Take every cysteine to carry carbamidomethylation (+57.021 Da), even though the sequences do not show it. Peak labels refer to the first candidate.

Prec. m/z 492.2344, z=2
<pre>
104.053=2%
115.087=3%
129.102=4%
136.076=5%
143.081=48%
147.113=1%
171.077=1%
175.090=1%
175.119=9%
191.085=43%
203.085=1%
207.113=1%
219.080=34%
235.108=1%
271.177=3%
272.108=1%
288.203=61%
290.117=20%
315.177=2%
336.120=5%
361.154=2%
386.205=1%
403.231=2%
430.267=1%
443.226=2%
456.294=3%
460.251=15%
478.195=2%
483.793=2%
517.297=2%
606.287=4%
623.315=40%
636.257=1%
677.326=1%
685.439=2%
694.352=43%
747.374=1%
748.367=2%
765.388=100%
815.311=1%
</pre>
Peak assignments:
ion	m/z
M immonium	104.05
internal AA-CO	115.09
Y immonium	136.08
internal AA	143.08
internal MA-CO	175.09
y(1)	175.12
a(2)	191.09
internal MA	203.09
internal AY-CO	207.11
b(2)	219.08
internal AY	235.11
y(2)-NH3	271.18
b(3)-H2O	272.11
y(2)	288.20
b(3)	290.12
internal YGN[Deamidated]	336.12
b(4)	361.15
y(3)-NH3	386.21
y(3)	403.23
y(4)-NH3	443.23
y(4)	460.25
y(5)-NH3	606.29
y(5)	623.32
y(6)-NH3	677.33
y(6)	694.35
y(7)-NH3	748.37
y(7)	765.39
First choice: SMAAYGN[Deamidated]LR (very strong, 99%)
Elemental formula: C41H66N12O14S
Calculated mass: 982.4542 Da
Matched intensity: 95%
Bonds covered: 7 of 8
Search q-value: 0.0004
Order not fixed by the main ion series: S1-M2

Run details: Protease: trypsin. The data come from Orbitrap Fusion Lumos.